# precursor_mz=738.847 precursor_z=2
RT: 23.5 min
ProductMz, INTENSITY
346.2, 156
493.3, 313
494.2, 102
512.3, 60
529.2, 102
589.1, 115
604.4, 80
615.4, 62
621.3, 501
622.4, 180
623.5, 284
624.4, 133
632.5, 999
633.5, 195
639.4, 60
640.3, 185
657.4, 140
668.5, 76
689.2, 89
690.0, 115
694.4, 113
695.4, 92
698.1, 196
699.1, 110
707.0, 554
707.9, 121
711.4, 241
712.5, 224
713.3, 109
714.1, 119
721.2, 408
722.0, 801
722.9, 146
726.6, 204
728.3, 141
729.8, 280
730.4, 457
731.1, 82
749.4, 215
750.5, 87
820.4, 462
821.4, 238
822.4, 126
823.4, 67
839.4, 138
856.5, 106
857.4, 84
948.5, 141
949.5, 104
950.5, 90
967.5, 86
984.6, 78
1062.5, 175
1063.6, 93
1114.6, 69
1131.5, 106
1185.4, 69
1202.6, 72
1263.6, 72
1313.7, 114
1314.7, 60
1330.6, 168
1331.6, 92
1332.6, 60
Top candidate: VNSNNQAQQM(ox)AQK
Confidence in the match: 99%
Alternatives: nothing close
Modifications: oxidation on M10
Monoisotopic mass: 1475.6787 Da
Explained intensity: 53%
Bonds covered: 11 of 12
Measured neutral mass: 1475.679 Da
Specificity: one end was not made by the enzyme
Stretches of unproven order: V1-N2
Fragment assignments:
| m/z | ion |
|---|---|
| 346.2 | y3 |
| 493.3 | y4 |
| 494.2 | y4 M+1 |
| 512.3 | b5-NH3 |
| 529.2 | b5 |
| 589.1 | y10 2+ |
| 621.3 | y5 |
| 622.4 | y5 M+1 |
| 632.5 | y11 2+ |
| 639.4 | b6-H2O |
| 640.3 | b6-NH3 |
| 657.4 | b6 |
| 711.4 | b7-NH3 |
| 728.3 | b7 |
| 729.8 | p-H2O 2+ |
| 749.4 | y6 |
| 750.5 | y6 M+1 |
| 820.4 | y7 |
| 821.4 | y7 M+1 |
| 839.4 | b8-NH3 |
| 856.5 | b8 |
| 948.5 | y8 |
| 949.5 | y8 M+1 |
| 967.5 | b9-NH3 |
| 984.6 | b9 |
| 1062.5 | y9 |
| 1063.6 | y9 M+1 |
| 1114.6 | b10-NH3 |
| 1131.5 | b10 |
| 1185.4 | b11-NH3 |
| 1202.6 | b11 |
| 1263.6 | y11 |
| 1330.6 | b12 |
| 1331.6 | b12 M+1 |

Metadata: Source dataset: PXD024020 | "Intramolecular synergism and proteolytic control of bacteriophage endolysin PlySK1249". Species listed for the study: Streptococcus agalactiae FSL S3-026 and Streptococcus dysgalactiae subsp. equisimilis SK1249. The study examines how the multidomain architecture of the Streptococcus dysgalactiae phage endolysin PlySK1249 (amidase, LysM binding and CHAP endopeptidase domains) contributes to lysis and how host cell wall proteases cleave it. LC-MS/MS was used for three purposes: peptidoglycan digests from the full enzyme and truncated constructs, gel bands of proteolysed endolysin, and size-exclusion fractions of a cell wall protein extract, to identify the proteases. Peptides were produced with trypsin as the protease. Fragment m/z values are accurate only to about 0.5.